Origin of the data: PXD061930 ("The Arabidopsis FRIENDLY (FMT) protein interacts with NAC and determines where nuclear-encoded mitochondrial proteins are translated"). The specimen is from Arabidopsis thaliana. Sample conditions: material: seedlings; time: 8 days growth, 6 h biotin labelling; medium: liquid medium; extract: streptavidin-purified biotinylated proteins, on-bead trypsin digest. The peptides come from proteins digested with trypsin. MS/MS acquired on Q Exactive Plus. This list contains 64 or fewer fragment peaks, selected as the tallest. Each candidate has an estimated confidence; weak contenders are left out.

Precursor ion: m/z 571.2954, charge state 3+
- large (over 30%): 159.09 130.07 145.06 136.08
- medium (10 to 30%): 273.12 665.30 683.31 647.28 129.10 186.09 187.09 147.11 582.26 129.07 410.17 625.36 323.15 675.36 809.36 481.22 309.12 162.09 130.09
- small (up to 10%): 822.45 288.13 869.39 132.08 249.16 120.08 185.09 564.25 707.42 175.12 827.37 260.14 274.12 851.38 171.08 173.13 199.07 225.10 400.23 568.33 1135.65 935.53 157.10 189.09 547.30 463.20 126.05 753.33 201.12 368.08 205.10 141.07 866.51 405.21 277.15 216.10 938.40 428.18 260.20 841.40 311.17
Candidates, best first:
#1 ESQTMSLIDHPNVIK, probability 90%
Modifications: none
Molecular formula: C73H122N20O25S
Theoretical neutral mass: 1710.8611 Da
Matched intensity: 13%
Observed mass: 1710.864 Da
Matched peaks:
129.10  y1-H2O
130.09  y1-NH3
147.11  y1
189.09  a2
199.07  b2-H2O
260.20  y2
428.18  b4-H2O
568.33  y10(2+)
707.42  y6
822.45  y7
935.53  y8
1135.65  y10